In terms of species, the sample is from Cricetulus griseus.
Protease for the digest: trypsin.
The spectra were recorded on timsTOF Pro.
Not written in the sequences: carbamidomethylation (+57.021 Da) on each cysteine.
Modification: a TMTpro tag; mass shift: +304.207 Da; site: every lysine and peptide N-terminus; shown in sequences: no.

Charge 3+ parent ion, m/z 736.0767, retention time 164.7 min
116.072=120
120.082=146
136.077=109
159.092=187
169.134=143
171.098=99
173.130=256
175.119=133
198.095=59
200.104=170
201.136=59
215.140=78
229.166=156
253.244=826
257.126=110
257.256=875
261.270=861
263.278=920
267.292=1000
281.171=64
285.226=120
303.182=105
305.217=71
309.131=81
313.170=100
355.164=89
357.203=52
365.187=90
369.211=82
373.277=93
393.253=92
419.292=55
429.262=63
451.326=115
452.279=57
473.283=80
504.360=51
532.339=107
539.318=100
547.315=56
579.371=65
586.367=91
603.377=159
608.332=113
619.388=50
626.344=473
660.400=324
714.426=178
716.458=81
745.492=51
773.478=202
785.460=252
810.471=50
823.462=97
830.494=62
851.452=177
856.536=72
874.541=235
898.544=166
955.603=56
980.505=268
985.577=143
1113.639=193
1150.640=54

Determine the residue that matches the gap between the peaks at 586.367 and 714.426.
The difference is 128.059, which corresponds to glutamine (Q), residue mass 128.059.

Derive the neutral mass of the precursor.
2205.208 Da, where the mass equals 3 times (m/z − 1.00728).

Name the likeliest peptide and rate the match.
FSSPQELGASLAQLVAQR, 99%

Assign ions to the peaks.
626.34 b3; 980.51 b6; 785.46 y7; 1113.64 y11; 714.43 y6; 851.45 b5; 898.54 y8; 120.08 F immonium; 985.58 y9; 175.12 y1; 608.33 b3-H2O; 303.18 y2; 539.32 b2; 823.46 a5; 586.37 y5; 355.16 internal PQE; 473.28 y4; 305.22 cleaved tag; 452.28 b1

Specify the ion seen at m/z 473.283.
The peak at m/z 473.283 is y4: the last 4 residues (VAQR), charge 1+.

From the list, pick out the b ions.
b1, b2, b3, b5 and b6.